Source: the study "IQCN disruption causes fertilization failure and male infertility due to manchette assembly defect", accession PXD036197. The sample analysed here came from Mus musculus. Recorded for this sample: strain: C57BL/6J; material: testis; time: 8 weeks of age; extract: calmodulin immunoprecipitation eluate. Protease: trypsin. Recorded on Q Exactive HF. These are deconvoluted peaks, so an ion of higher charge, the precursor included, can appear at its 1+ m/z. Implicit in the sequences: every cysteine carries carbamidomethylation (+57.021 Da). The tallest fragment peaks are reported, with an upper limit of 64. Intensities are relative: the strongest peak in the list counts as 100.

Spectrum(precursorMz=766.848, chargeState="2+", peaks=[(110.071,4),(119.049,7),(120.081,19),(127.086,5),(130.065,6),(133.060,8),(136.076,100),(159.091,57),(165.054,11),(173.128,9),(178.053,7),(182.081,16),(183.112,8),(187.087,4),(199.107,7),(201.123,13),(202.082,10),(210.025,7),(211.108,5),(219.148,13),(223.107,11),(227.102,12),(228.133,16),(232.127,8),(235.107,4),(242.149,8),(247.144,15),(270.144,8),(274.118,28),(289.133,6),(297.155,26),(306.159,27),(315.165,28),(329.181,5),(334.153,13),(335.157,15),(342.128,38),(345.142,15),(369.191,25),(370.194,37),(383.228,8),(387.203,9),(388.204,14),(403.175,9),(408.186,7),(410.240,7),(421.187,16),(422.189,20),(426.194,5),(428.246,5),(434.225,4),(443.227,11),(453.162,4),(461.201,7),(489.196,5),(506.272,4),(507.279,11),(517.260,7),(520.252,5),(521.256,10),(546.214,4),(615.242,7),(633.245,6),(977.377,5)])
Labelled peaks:
  182.08 y1 +Y
  345.14 y2 +Y
  489.20 y4 +GS
  977.38 y8
  228.13 b2 +IN
  315.17 b3 +S
  428.25 b4 +L
  211.11 b2-NH3
  297.16 b3-H2O
  410.24 b4-H2O
  329.18 internal SLQ
  342.13 internal PED
  546.21 internal PEDFG
  633.25 internal PEDFGS
  120.08 immonium F
  136.08 immonium Y
Candidate peptides:
* INSLQPEDFGSYY - 0.99
Modifications: none
Matched intensity: 35%
Termini: one end was not made by the enzyme